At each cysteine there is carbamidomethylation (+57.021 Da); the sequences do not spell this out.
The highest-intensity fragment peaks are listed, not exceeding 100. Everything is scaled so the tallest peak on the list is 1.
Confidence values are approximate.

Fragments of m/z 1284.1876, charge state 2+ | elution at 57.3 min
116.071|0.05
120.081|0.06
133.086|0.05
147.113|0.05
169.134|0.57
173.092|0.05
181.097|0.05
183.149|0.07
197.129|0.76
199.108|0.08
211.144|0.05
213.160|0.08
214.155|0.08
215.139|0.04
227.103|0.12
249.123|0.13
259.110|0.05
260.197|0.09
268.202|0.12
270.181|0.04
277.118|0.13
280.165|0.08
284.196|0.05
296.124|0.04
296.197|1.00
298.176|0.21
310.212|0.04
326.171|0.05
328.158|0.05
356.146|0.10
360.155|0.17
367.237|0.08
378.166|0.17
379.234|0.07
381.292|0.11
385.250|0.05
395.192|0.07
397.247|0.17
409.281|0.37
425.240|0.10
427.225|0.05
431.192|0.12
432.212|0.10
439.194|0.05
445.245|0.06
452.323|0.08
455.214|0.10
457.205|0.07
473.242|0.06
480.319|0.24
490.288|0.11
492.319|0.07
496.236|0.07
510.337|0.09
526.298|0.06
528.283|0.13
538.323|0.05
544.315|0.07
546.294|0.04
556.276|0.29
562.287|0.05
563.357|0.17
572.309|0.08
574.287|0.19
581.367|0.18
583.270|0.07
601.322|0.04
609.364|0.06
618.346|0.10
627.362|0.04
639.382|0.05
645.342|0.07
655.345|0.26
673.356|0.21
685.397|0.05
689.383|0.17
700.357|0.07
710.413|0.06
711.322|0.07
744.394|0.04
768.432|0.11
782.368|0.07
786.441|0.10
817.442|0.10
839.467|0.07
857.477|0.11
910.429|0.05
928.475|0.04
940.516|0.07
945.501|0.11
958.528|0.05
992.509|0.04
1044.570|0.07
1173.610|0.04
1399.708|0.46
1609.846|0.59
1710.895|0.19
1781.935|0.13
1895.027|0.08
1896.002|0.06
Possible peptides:
1. EFTPVVLATPIPEEVQQAQTEIK | high, 99%
PTMs: none; Calculated monoisotopic mass: 2566.3530 Da; Precursor error: +3.0 ppm; Matched intensity: 60%; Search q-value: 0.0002; Precursor neutral mass: 2566.361 Da; Order not shown by the fragments: E1-F2, P4-V5, P10-I11, P12-E13, T20-E21
Assigned peaks: 120.081 = imm. F, 147.113 = y1, 249.123 = a2, 259.110 = b2-H2O, 260.197 = y2, 277.118 = b2, 280.165 = int. TPV-H2O, 284.196 = int. VLA, 296.197 = int. PVV, 298.176 = int. TPV, 356.146 = int. PEE, 360.155 = b3-H2O, 378.166 = b3, 397.247 = int. TPVV, 409.281 = int. PVVL, 445.245 = int. FTPV, 455.214 = int. PEEV, 457.205 = b4-H2O, 480.319 = int. PVVLA, 490.288 = y4, 546.294 = a5, 556.276 = b5-H2O, 574.287 = b5, 581.367 = int. PVVLAT, 583.270 = int. PEEVQ, 601.322 = y5-NH3, 618.346 = y5, 655.345 = b6-H2O, 673.356 = b6, 689.383 = y6, 700.357 = y12++, 768.432 = b7-H2O, 786.441 = b7, 817.442 = y7, 839.467 = b8-H2O, 857.477 = b8, 928.475 = y8-NH3, 940.516 = b9-H2O, 945.501 = y8, 958.528 = b9, 1044.570 = y9, 1173.610 = y10, 1399.708 = y12, 1609.846 = y14, 1710.895 = y15, 1781.935 = y16, 1895.027 = y17

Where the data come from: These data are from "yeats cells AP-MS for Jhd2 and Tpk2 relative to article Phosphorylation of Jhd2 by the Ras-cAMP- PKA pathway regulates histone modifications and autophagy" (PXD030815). The sample under study is from Saccharomyces cerevisiae. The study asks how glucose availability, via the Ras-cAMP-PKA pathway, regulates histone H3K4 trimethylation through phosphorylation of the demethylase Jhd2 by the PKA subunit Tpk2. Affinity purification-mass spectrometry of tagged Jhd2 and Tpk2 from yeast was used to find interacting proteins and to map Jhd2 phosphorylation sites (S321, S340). Sample details: material: affinity-purified protein complexes from cell lysate; medium: YPD rich medium; time: grown to OD600 1.0; extract: anti-FLAG or IgG bead affinity purification, on-bead trypsin digest. Cleavage enzyme: trypsin. The instrument in this experiment was Q Exactive HF; ions were fragmented by HCD.